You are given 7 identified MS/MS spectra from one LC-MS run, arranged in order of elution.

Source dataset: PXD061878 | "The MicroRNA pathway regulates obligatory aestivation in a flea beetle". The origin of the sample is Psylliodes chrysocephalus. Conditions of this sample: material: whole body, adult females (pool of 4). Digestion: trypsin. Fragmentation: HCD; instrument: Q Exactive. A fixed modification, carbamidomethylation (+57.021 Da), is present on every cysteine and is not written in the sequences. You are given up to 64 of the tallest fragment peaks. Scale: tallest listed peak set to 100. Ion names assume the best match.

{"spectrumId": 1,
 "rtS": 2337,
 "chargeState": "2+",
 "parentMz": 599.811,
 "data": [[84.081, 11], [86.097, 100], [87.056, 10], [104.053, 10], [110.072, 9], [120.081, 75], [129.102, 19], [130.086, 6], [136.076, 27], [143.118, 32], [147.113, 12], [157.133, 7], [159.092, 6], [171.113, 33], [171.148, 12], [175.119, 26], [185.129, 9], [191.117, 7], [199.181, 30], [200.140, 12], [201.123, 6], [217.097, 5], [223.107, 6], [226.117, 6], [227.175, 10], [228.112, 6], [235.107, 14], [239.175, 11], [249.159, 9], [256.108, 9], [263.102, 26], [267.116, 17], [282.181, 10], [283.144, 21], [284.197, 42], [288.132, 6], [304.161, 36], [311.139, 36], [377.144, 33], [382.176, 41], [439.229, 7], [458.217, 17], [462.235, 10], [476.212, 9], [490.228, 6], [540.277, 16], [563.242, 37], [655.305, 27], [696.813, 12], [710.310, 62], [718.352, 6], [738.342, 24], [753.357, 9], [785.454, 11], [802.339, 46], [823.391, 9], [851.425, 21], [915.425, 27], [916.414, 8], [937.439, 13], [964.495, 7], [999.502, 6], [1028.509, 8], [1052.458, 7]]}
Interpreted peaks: 175.119 -> y1 +R, 439.229 -> y3 +TY, 540.277 -> y4 +T, 655.305 -> y5 +D, 802.339 -> y6 +M[Oxidation], 915.425 -> y7 +L, 458.217 -> y7²⁺, 1028.509 -> y8 +L, 171.113 -> b2 +GL, 284.197 -> b3 +L, 738.342 -> y6-CH4SO, 851.425 -> y7-CH4SO, 143.118 -> a2, 86.097 -> imm L/I, 104.053 -> imm M, 136.076 -> imm Y
Call: GLLLM[Oxidation]DTTYR [confident, 99%]
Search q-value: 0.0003
Measured neutral mass: 1197.607 Da
Probably mixed in: FDNLFSGDER/2 at m/z 600.27, with 263.102 -> b2, 304.161 -> y2, 377.144 -> b3, 476.212 -> y4, 490.228 -> b4, 563.242 -> y5, 710.310 -> y6, 823.391 -> y7, 937.439 -> y8, 1052.458 -> y9

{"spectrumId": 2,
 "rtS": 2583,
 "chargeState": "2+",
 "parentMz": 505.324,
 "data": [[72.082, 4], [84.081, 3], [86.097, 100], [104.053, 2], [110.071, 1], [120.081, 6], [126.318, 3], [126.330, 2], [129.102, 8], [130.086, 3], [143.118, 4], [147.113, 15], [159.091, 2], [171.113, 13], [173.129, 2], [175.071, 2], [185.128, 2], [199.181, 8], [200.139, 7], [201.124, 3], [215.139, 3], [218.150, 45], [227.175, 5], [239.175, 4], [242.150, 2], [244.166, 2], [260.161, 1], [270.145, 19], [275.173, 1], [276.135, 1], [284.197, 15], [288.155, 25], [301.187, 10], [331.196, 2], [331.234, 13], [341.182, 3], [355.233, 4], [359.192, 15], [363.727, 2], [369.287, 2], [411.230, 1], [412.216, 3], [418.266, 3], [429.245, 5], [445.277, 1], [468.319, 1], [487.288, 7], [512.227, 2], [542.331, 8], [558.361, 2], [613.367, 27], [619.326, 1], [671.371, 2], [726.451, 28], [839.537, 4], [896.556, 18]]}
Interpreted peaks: 147.113 -> y1 +K, 244.166 -> y2 +P, 301.187 -> y3 +G, 429.245 -> y4 +Q, 542.331 -> y5 +I, 613.367 -> y6 +A, 726.451 -> y7 +L, 363.727 -> y7²⁺, 839.537 -> y8 +I, 896.556 -> y9 +G, 171.113 -> b2 +IG, 284.197 -> b3 +I, 468.319 -> b5 +LA, 129.102 -> y1-H2O, 130.086 -> y1-NH3, 412.216 -> y4-NH3, 143.118 -> a2, 185.128 -> int LA, 199.181 -> int IL-CO, 227.175 -> int IL, 242.150 -> int IQ, 355.233 -> int GILA, 84.081 -> imm K-NH3, 86.097 -> imm L/I
Call: IGILAIQGPK [confident, 99%]
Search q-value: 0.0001
Measured neutral mass: 1008.633 Da

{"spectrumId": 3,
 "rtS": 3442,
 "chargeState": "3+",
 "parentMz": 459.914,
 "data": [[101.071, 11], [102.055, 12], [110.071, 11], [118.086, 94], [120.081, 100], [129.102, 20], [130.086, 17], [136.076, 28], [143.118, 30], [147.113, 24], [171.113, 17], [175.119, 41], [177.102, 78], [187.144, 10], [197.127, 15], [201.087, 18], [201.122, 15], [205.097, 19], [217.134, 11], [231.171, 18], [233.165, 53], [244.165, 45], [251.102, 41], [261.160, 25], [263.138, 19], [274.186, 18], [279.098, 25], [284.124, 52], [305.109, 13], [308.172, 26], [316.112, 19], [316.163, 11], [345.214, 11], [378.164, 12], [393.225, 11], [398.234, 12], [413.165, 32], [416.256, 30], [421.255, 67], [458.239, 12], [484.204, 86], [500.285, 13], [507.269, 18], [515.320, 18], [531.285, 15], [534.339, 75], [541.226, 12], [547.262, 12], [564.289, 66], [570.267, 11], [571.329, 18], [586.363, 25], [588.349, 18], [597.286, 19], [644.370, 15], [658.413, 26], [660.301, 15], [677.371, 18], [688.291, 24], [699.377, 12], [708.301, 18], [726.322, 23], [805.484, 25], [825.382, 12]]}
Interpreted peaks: 147.113 -> y1 +K, 244.165 -> y2 +P, 345.214 -> y3 +T, 416.256 -> y4 +A, 515.320 -> y5 +V, 586.363 -> y6 +A, 279.098 -> b2 +DY, 378.164 -> b3 +V, 129.102 -> y1-H2O, 130.086 -> y1-NH3, 398.234 -> y4-H2O, 251.102 -> a2, 136.076 -> imm Y
Call: DYVDISVAVATPK [confident, 99%]
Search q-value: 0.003
Measured neutral mass: 1376.720 Da

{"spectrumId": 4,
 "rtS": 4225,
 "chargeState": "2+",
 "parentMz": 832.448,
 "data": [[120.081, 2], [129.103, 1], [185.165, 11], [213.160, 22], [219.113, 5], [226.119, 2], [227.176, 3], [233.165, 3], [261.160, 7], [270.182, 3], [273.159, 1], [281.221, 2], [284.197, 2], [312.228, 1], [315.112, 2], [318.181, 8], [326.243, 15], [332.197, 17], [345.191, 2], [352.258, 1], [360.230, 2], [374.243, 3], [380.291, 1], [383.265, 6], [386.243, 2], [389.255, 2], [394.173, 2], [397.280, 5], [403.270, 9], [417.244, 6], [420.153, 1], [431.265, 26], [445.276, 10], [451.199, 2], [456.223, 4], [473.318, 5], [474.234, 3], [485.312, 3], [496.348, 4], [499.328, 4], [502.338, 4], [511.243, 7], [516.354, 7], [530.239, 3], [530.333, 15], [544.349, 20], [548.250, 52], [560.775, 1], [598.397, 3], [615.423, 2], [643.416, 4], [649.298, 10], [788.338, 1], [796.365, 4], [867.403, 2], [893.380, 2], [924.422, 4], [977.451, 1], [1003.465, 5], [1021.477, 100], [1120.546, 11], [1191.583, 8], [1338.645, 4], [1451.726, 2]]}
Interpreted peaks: 394.173 -> y3 +CSK, 451.199 -> y4 +G, 548.250 -> y5 +P, 649.298 -> y6 +T, 796.365 -> y7 +F, 867.403 -> y8 +A, 924.422 -> y9 +G, 1021.477 -> y10 +P, 511.243 -> y10²⁺, 1120.546 -> y11 +V, 560.775 -> y11²⁺, 1191.583 -> y12 +A, 1338.645 -> y13 +F, 1451.726 -> y14 +L, 213.160 -> b2 +VI, 326.243 -> b3 +L, 544.349 -> b5 +FA, 643.416 -> b6 +V, 129.103 -> y1-H2O, 530.239 -> y5-H2O, 1003.465 -> y10-H2O, 185.165 -> a2, 516.354 -> a5, 615.423 -> a6, 219.113 -> int FA, 226.119 -> int PGA, 227.176 -> int IL, 233.165 -> int LF-CO, 261.160 -> int LF, 315.112 -> int PGC, 318.181 -> int FAV, 332.197 -> int LFA, 374.243 -> int ILF, 431.265 -> int LFAV, 474.234 -> int PGAFT, 120.081 -> imm F
Call: VILFAVPGAFTPGCSK [confident, 99%]
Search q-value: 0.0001
Measured neutral mass: 1662.881 Da

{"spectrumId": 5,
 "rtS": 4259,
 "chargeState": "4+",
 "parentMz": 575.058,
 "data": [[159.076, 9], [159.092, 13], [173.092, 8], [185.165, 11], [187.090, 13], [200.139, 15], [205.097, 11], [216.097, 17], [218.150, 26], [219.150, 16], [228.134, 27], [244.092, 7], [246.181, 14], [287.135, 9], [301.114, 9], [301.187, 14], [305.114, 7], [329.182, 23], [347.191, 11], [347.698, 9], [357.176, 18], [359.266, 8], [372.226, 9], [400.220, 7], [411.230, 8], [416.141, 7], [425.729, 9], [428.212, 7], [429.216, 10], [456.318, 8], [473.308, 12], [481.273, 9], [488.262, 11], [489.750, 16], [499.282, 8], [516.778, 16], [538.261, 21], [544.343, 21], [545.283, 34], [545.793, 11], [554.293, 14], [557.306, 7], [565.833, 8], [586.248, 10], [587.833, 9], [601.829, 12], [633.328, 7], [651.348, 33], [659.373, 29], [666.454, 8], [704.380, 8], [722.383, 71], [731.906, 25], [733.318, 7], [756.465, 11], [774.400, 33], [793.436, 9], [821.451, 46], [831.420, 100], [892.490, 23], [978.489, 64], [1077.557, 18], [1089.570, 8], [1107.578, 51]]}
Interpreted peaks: 246.181 -> y2 +VK, 359.266 -> y3 +I, 473.308 -> y4 +N, 544.343 -> y5 +A, 659.373 -> y6 +D, 774.400 -> y7 +D, 831.420 -> y8 +G, 978.489 -> y9 +F, 489.750 -> y9²⁺, 1077.557 -> y10 +V, 173.092 -> b2 +AT, 538.261 -> b5 +LHD, 651.348 -> b6 +I, 722.383 -> b7 +A, 821.451 -> b8 +V, 411.230 -> b8²⁺, 892.490 -> b9 +A, 1107.578 -> b12 +TGG, 554.293 -> b12²⁺, 704.380 -> b7-H2O, 488.262 -> b10-H2O²⁺, 516.778 -> b11-H2O²⁺, 1089.570 -> b12-H2O, 545.283 -> b12-H2O²⁺, 601.829 -> b13-H2O²⁺, 159.076 -> int TG, 200.139 -> int NI-CO, 205.097 -> int FG, 216.097 -> int TGG, 228.134 -> int NI, 287.135 -> int ATGG, 301.114 -> int DAN, 329.182 -> int VATG, 416.141 -> int DDAN
Call: ATLHDIAVATGGIVFGDDANIVK [confident, 99%]
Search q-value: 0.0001
Measured neutral mass: 2296.203 Da

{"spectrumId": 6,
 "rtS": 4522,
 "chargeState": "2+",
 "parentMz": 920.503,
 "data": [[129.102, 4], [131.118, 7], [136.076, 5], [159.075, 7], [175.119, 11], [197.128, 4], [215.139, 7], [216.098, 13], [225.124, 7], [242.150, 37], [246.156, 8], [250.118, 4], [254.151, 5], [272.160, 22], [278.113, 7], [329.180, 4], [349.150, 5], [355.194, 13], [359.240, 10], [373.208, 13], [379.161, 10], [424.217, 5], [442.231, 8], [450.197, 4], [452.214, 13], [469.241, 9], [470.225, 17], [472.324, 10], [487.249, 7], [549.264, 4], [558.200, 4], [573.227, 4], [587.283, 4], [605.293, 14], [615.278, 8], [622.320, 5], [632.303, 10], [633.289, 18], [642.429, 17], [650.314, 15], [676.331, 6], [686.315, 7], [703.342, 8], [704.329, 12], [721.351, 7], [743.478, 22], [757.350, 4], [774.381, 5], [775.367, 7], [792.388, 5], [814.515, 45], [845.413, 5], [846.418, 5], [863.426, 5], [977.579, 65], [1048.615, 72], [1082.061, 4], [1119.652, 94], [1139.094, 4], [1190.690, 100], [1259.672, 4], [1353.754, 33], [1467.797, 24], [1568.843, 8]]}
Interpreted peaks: 175.119 -> y1 +R, 246.156 -> y2 +A, 359.240 -> y3 +L, 472.324 -> y4 +L, 642.429 -> y6 +GL, 743.478 -> y7 +T, 814.515 -> y8 +A, 977.579 -> y9 +Y, 1048.615 -> y10 +A, 1119.652 -> y11 +A, 1190.690 -> y12 +A, 1353.754 -> y13 +Y, 1467.797 -> y14 +N, 1568.843 -> y15 +T, 159.075 -> b2 +TG, 272.160 -> b3 +L, 373.208 -> b4 +T, 487.249 -> b5 +N, 650.314 -> b6 +Y, 721.351 -> b7 +A, 792.388 -> b8 +A, 863.426 -> b9 +A, 254.151 -> b3-H2O, 355.194 -> b4-H2O, 469.241 -> b5-H2O, 470.225 -> b5-NH3, 632.303 -> b6-H2O, 633.289 -> b6-NH3, 703.342 -> b7-H2O, 704.329 -> b7-NH3, 774.381 -> b8-H2O, 775.367 -> b8-NH3, 845.413 -> b9-H2O, 622.320 -> a6, 197.128 -> int LT-H2O, 215.139 -> int LT, 216.098 -> int TN, 250.118 -> int NY-CO, 278.113 -> int NY, 329.180 -> int LTN, 349.150 -> int NYA, 379.161 -> int TNY, 450.197 -> int TNYA, 136.076 -> imm Y
Call: TGLTNYAAAYATGLLLAR [confident, 99%]
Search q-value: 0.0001
Measured neutral mass: 1838.991 Da

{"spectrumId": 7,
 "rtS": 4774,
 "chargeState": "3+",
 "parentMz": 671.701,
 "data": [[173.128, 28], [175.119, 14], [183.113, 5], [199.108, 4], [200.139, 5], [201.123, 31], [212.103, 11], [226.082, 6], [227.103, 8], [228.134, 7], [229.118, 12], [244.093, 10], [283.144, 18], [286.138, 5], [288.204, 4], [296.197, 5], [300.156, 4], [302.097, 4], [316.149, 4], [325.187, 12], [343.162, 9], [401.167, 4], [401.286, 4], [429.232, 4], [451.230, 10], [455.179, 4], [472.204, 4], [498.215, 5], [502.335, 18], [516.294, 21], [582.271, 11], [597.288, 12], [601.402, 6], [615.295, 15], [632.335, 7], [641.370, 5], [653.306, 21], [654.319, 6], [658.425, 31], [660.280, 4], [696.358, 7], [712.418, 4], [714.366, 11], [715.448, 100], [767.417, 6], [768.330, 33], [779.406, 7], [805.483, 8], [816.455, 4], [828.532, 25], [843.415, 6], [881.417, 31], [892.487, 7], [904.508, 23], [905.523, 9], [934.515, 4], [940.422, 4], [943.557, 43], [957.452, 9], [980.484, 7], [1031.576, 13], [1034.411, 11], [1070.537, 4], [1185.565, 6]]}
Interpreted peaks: 175.119 -> y1 +R, 288.204 -> y2 +L, 401.286 -> y3 +L, 502.335 -> y4 +T, 601.402 -> y5 +V, 658.425 -> y6 +G, 715.448 -> y7 +G, 828.532 -> y8 +I, 943.557 -> y9 +D, 201.123 -> b2 +VT, 429.232 -> b4 +LD, 615.295 -> b6 +DA, 714.366 -> b7 +V, 843.415 -> b8 +E, 957.452 -> b9 +N, 1070.537 -> b10 +I, 1185.565 -> b11 +D, 641.370 -> y12-H2O²⁺, 183.113 -> b2-H2O, 296.197 -> b3-H2O, 597.288 -> b6-H2O, 696.358 -> b7-H2O, 940.422 -> b9-NH3, 173.128 -> a2, 200.139 -> int NI-CO, 226.082 -> int EN-H2O, 228.134 -> int NI, 229.118 -> int LD, 244.093 -> int EN, 286.138 -> int DAV, 300.156 -> int AVE, 302.097 -> int DDA, 343.162 -> int VEN, 401.167 -> int DDAV, 472.204 -> int ENID
Call: VTLDDAVENIDIGGVTLLR [confident, 99%]
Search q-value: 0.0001
Measured neutral mass: 2012.081 Da
Probably mixed in: SLDSEQMNEVLDAMFER/3 at m/z 671.97, with 316.149 -> b3, 451.230 -> y3, 582.271 -> y4, 653.306 -> y5, 660.280 -> b6, 768.330 -> y6, 881.417 -> y7, 980.484 -> y8, 1034.411 -> b9